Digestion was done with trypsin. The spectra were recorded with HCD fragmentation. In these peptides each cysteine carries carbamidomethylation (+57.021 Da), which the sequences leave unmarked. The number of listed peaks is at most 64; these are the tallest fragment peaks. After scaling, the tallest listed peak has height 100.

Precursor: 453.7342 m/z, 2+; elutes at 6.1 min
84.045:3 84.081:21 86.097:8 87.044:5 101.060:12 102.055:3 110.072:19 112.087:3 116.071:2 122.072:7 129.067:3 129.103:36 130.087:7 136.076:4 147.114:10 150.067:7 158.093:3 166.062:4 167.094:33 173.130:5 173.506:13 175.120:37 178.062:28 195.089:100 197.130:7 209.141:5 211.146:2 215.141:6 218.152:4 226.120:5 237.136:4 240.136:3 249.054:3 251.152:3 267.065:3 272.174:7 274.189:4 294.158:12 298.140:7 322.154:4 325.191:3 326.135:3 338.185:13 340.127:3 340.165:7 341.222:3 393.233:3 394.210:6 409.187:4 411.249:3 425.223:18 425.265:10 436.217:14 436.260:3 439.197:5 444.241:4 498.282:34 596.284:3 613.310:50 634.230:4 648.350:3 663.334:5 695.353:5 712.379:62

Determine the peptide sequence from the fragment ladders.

At charge 2+, a precursor m/z of 453.7342 gives a neutral mass of 905.454 Da.

Take water plus a proton (19.018) as the start and read the y series from the C-terminus:
y1 175.120: +156.102 = R
y2 274.189: +99.069 = V
y3 411.249: +137.060 = H
y4 498.282: +87.033 = S
y5 613.310: +115.028 = D
y6 712.379: +99.069 = V
From the final y ion to the full peptide (MH+): 194.08 = perhaps G + H (order unknown)

b ions read from the N-terminal end; the starting point is a proton (1.007):
b2 195.089: +194.082 = perhaps G + H (order unknown)
b3 294.158: +99.069 = V
b4 409.187: +115.029 = D

What the steps support is <194.082>VDSHVR; they leave the rest open.

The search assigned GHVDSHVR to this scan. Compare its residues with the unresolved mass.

GH weighs 194.080, for the gap of 194.082.
The whole peptide comes to 905.447 Da, against 905.454 measured.

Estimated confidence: 99%
Peak annotations: 110.072 = immonium H, 112.087 = immonium R-NH3, 158.093 = y1-NH3, 167.094 = a2, 175.120 = y1, 195.089 = b2, 209.141 = internal HV-CO, 237.136 = internal HV, 274.189 = y2, 294.158 = b3, 340.127 = internal DSH, 409.187 = b4, 411.249 = y3, 425.223 = y7++, 439.197 = internal HVDS, 498.282 = y4, 596.284 = y5-NH3, 613.310 = y5, 695.353 = y6-NH3, 712.379 = y6